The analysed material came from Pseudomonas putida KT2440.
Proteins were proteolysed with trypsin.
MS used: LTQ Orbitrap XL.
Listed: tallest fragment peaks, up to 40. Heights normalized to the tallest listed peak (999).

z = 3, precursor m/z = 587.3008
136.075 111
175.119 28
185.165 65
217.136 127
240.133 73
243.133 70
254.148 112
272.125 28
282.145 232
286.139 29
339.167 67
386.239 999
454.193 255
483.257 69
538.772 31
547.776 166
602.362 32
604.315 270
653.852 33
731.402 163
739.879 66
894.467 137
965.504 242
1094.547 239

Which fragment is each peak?
604.315 y10++ | 454.193 b5 | 965.504 y8 | 1094.547 y9 | 282.145 b3 | 547.776 y9++ | 731.402 y6 | 894.467 y7 | 254.148 a3 | 136.075 Y immonium | 243.133 int IE | 483.257 y8++ | 339.167 b4 | 739.879 y13++ | 653.852 y11++ | 602.362 y5 | 538.772 y9-H2O++ | 286.139 int LGD | 272.125 int GDV | 175.119 y1

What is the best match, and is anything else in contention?
(pyro)-QGLGDVIEAYEEVAKR, confident

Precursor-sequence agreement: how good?
The error is +1.0 ppm, given a calculated m/z of 587.3002.